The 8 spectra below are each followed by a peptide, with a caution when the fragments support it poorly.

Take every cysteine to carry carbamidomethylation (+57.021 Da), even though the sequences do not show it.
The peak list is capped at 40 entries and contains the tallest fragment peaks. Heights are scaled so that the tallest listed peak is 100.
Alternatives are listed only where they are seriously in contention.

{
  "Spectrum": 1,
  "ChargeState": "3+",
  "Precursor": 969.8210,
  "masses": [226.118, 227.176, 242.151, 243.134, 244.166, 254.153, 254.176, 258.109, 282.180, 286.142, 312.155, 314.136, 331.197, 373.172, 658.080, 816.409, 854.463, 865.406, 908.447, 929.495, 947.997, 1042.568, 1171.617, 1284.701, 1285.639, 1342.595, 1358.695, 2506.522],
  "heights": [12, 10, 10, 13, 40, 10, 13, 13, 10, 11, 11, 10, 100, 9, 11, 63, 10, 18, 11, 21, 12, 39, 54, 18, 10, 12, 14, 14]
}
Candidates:
  SKCDQFVQEYGPALIEILEQEVSPK - 0.90
Mods: only the fixed ones
Precursor mass error: +1.4 ppm
Share of listed intensity explained: 68%
Bonds covered: 7 of 24
Protein's organism: Nematostella vectensis
Fragment matches:
  244.166 y2
  331.197 y3
  816.409 y7
  929.495 y8
  1042.568 y9
  1171.617 y10
  1284.701 y11
  226.118 GPA internal
  227.176 LI internal
  243.134 IE internal
  258.109 QE internal
  282.180 PAL internal

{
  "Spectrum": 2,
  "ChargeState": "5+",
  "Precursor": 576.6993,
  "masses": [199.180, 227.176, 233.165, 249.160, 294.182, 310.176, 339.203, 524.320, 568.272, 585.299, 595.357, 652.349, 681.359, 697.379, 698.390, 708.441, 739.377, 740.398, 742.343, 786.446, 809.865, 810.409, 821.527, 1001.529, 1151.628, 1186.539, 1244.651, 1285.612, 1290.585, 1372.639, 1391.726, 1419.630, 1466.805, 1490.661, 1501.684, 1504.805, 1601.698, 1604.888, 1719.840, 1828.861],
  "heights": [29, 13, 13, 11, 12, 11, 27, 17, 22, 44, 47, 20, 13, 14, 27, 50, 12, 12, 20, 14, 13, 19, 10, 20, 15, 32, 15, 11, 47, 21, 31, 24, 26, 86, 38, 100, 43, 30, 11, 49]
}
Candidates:
  AGKPVAALITEPIQAEGGDNHASPNFFK - 0.90
Mods: none
Precursor mass error: -0.4 ppm
Share of listed intensity explained: 50%
Bonds covered: 13 of 27
Protein's organism: Nematostella vectensis
Fragment matches:
  294.182 y2
  652.349 y5
  739.377 y6
  810.409 y7
  1290.585 y12
  1419.630 y13
  1490.661 y14
  809.865 y15 2+
  1828.861 y17
  524.320 b6
  595.357 b7
  708.441 b8
  821.527 b9
  1601.698 y15-NH3
  786.446 b16-H2O 2+
  199.180 LI-CO internal
  227.176 LI internal
  339.203 PIQ internal

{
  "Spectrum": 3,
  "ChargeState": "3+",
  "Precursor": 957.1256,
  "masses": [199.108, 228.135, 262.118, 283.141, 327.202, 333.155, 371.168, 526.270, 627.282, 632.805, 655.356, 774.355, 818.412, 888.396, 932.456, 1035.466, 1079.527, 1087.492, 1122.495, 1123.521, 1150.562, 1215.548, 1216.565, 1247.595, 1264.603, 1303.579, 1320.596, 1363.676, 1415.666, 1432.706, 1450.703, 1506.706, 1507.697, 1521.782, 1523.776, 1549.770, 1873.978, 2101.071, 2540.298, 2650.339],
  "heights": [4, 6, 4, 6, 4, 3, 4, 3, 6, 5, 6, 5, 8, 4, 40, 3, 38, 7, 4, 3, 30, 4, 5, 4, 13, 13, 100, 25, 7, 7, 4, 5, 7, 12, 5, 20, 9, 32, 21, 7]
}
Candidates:
  RIEAAGGYNFANVSVPTSFNFGAQHQS - 0.99
Mods: none
Precursor mass error: -1.0 ppm
Share of listed intensity explained: 76%
Bonds covered: 15 of 26
Protein's organism: Nematostella vectensis
Fragment matches:
  371.168 y3
  627.282 y6
  774.355 y7
  888.396 y8
  1035.466 y9
  1122.495 y10
  1320.596 y12
  1506.706 y14
  655.356 b7
  818.412 b8
  932.456 b9
  1079.527 b10
  1150.562 b11
  1264.603 b12
  632.805 b12 2+
  1363.676 b13
  1450.703 b14
  1549.770 b15
  1303.579 y12-NH3
  1247.595 b12-NH3
  1432.706 b14-H2O
  1521.782 a15
  199.108 PT internal
  262.118 NF internal
  333.155 NFA internal
  1507.697 y14 M+1

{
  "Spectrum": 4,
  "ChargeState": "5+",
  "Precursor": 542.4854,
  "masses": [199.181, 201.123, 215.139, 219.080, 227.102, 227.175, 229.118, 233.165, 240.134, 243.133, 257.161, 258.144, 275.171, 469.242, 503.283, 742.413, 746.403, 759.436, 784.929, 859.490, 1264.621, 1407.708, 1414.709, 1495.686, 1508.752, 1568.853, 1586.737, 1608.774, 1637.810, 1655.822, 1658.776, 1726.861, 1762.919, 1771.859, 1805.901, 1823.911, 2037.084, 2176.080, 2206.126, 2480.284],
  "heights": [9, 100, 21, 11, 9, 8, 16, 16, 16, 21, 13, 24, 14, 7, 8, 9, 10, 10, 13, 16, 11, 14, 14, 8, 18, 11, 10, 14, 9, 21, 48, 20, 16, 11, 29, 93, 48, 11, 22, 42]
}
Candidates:
  DLADEKPENKPEIDELLQKLDQK - 0.90
Mods: none
Precursor mass error: -0.4 ppm
Share of listed intensity explained: 41%
Bonds covered: 6 of 22
Protein's organism: Nematostella vectensis
Fragment matches:
  275.171 y2
  503.283 y4
  759.436 y6
  1568.853 y13
  784.929 y13 2+
  2037.084 y17
  2480.284 y21
  229.118 b2
  2206.126 b19
  257.161 y2-H2O
  258.144 y2-NH3
  742.413 y6-NH3
  201.123 a2
  469.242 KPEN internal

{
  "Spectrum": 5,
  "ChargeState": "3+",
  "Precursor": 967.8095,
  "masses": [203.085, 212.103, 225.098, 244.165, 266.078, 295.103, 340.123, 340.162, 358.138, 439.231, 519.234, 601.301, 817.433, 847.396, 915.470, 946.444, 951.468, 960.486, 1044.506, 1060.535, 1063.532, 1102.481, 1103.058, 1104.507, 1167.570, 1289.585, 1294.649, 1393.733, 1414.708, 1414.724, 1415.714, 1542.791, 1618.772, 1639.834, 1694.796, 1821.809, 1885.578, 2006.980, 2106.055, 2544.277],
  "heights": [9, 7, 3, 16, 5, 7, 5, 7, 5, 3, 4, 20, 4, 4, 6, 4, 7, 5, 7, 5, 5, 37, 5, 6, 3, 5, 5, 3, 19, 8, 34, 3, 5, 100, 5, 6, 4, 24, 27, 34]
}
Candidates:
  EGGNPNQVVSLIFYTTHENSLPMEPK - 0.90
Mods: none
Precursor mass error: +1.8 ppm
Share of listed intensity explained: 37%
Bonds covered: 10 of 25
Protein's organism: Nematostella vectensis
Fragment matches:
  244.165 y2
  601.301 y5
  915.470 y8
  1044.506 y9
  847.396 y14 2+
  960.486 y16 2+
  2006.980 y17
  2106.055 y18
  1103.058 y19 2+
  2544.277 y22
  358.138 b4
  951.468 y16-H2O 2+
  340.123 b4-H2O
  340.162 PNQ internal
  439.231 PNQV internal

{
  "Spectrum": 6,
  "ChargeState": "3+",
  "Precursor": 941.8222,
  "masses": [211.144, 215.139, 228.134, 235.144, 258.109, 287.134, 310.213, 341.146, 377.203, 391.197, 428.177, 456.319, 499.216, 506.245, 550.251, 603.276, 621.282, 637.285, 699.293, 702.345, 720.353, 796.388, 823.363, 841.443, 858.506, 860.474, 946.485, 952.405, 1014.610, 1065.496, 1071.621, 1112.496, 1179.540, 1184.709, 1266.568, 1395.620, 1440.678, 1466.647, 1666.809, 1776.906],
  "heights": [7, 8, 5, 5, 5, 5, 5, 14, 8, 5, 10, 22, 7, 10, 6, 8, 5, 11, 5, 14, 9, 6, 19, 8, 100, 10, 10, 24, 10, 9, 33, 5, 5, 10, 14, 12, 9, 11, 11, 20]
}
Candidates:
  YVQETVYDNLQSAQLGGVPGTFPLVK - 0.90
Mods: none
Precursor mass error: -1.5 ppm
Share of listed intensity explained: 53%
Bonds covered: 10 of 25
Protein's organism: Nematostella vectensis
Fragment matches:
  456.319 y4
  858.506 y8
  1014.610 y10
  1071.621 y11
  1184.709 y12
  391.197 b3
  621.282 b5
  720.353 b6
  1112.496 b9
  1440.678 b12
  603.276 b5-H2O
  702.345 b6-H2O
  235.144 a2
  211.144 PL internal
  228.134 VQ internal
  258.109 QE internal
  287.134 QSA internal
  310.213 PLV internal

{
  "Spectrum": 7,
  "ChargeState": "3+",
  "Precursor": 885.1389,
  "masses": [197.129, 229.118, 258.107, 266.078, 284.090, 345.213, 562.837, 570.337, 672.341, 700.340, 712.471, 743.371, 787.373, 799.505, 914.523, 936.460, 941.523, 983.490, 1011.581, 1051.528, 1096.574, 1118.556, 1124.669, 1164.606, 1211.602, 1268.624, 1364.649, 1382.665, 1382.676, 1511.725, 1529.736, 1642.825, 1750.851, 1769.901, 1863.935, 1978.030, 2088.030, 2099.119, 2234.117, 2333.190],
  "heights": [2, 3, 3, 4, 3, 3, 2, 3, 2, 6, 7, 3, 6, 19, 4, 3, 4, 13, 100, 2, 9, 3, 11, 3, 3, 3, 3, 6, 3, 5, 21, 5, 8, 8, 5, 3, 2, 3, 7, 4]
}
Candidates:
  YTGGAHISPVIDGNFLPDSPITLLR - 0.99
Mods: none
Precursor mass error: +1.4 ppm
Share of listed intensity explained: 76%
Bonds covered: 12 of 24
Protein's organism: Nematostella vectensis
Fragment matches:
  712.471 y6
  799.505 y7
  914.523 y8
  1011.581 y9
  1124.669 y10
  562.837 y10 2+
  700.340 b7
  787.373 b8
  983.490 b10
  1096.574 b11
  1211.602 b12
  1268.624 b13
  1382.665 b14
  1529.736 b15
  1642.825 b16
  1364.649 b14-H2O
  1511.725 b15-H2O
  1118.556 b22-NH3 2+
  672.341 a7
  197.129 PV internal
  229.118 ID internal

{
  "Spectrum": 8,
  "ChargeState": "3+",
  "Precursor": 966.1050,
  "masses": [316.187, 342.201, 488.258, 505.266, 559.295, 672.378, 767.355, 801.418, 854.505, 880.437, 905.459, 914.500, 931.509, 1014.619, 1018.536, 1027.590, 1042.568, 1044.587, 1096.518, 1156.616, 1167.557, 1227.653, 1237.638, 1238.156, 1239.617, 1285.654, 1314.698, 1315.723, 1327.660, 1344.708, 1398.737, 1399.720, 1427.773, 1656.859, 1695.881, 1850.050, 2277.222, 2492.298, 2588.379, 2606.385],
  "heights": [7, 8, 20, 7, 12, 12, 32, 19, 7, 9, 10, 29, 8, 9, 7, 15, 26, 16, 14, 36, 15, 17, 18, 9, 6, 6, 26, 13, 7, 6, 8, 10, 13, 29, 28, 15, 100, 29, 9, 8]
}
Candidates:
  ADGIDDVEEWANTELAADTLGFSAEEK - 0.60
  other - 0.40
Fragment matches:
  767.355 y7
  880.437 y8
  1096.518 y10
  1167.557 y11

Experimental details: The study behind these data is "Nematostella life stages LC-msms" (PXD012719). The analysed material came from Nematostella vectensis. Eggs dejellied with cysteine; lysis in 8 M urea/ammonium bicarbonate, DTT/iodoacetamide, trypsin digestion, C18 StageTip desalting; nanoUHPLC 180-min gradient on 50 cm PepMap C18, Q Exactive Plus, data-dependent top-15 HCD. Digestion was done with trypsin. Multiply charged fragments may be listed at their singly charged m/z, since the data were charge-deconvoluted.